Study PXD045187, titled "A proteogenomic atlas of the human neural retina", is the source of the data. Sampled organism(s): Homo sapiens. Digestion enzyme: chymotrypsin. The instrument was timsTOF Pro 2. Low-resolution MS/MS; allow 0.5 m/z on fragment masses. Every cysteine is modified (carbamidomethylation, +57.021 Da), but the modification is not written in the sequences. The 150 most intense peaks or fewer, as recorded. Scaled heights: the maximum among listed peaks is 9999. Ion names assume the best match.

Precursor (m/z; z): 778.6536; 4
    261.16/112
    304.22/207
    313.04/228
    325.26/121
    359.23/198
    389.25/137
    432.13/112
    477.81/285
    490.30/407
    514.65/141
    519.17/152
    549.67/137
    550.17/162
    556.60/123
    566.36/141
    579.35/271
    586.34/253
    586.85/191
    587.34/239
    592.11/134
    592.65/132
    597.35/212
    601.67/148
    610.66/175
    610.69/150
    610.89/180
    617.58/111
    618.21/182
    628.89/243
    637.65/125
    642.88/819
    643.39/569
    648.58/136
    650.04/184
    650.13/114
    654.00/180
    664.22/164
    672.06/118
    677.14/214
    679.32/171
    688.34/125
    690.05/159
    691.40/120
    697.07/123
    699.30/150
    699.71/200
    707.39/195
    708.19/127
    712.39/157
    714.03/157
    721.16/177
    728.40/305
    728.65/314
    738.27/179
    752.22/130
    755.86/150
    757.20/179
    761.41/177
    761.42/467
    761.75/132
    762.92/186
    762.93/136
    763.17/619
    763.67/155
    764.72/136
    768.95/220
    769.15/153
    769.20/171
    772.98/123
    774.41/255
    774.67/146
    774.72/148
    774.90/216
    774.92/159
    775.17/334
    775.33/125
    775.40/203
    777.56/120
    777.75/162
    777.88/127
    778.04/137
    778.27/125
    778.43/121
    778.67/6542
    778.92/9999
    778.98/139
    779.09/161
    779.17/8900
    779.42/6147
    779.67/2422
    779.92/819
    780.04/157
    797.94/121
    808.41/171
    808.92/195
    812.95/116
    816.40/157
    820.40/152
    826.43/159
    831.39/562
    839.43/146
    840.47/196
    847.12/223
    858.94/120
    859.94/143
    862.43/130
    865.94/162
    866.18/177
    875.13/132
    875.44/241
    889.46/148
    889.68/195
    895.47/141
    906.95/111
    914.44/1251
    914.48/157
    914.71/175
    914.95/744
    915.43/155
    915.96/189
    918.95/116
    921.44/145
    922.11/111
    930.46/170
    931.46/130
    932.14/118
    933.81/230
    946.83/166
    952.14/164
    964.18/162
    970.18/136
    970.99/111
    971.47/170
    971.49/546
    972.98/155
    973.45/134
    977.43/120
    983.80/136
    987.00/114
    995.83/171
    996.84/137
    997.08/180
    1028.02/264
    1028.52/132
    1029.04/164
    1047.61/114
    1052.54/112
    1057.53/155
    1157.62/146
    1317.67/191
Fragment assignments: y13^2+ 808.41, y14^2+ +D 866.18, y15^2+ +P 914.44, y16^2+ +L 971.49, y19^3+ +VKL 761.42, b3 +KM[Oxidation]I 389.25, b4 +T 490.30, b7 +PED 831.39, b11^2+ 642.88
First choice: KM[Oxidation]ITPEDVKLLPDDENTPEKRAEKIW (99%)
Modifications: oxidation on M2; Theoretical neutral mass: 3110.5958 Da; Error: -3.4 ppm; Cleavages seen: 7 of 25; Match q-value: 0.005; Source protein: Recoverin (RCVRN, P35243); Position in protein: 131-156; Organism: Homo sapiens; Neutral mass: 3110.585 Da; Order taken from the database: K1-I3, P5-D7, V8-L10, D14-W26